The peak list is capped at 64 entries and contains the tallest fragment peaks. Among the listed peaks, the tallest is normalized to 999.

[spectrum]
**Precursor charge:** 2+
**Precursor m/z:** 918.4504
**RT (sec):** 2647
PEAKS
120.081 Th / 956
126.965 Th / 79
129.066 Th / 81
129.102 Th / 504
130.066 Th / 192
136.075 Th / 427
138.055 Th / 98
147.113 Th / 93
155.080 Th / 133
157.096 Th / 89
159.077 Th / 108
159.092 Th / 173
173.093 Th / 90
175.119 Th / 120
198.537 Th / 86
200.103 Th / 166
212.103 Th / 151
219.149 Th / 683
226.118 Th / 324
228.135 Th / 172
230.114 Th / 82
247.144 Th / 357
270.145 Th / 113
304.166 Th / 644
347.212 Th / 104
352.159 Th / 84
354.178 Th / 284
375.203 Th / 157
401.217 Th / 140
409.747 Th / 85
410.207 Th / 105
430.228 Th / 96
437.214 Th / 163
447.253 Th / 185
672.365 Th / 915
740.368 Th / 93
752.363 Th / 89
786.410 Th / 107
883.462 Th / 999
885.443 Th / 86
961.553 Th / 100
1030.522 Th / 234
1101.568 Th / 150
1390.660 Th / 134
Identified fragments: 147.113 -> y1, 447.253 -> y4, 672.365 -> y6, 786.410 -> y7, 883.462 -> y8, 1030.522 -> y9, 1101.568 -> y10, 1390.660 -> y13, 247.144 -> b2, 304.166 -> b3, 375.203 -> b4, 129.102 -> y1-H2O, 430.228 -> y4-NH3, 219.149 -> a2, 129.066 -> GA internal, 155.080 -> TA-H2O internal, 157.096 -> VG internal, 159.077 -> AS internal, 173.093 -> TA internal, 200.103 -> GAA internal, 212.103 -> PN internal, 226.118 -> PQ internal, 228.135 -> VGA internal, 230.114 -> QT internal, 354.178 -> PQQ internal, 437.214 -> PNPQ internal, 120.081 -> F immonium
Sequence: FVGAASSDAFPNPQQTAK
Confidence in the match: 0.99
Error: +0.7 ppm; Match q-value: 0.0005; Neutral mass: 1834.886 Da; Order not shown by the fragments: F1-V2, S6-D8, P13-Q14, Q15-A17

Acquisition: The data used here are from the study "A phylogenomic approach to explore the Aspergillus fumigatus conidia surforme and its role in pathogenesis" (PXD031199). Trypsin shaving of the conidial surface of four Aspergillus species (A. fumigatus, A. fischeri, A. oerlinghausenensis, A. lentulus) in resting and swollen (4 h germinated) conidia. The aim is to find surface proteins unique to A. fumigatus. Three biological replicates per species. Recorded for this sample: material: conidial surface peptides (trypsin shaving); medium: potato dextrose agar. The proteins underwent trypsin digestion. Spectrometer: Q Exactive HF.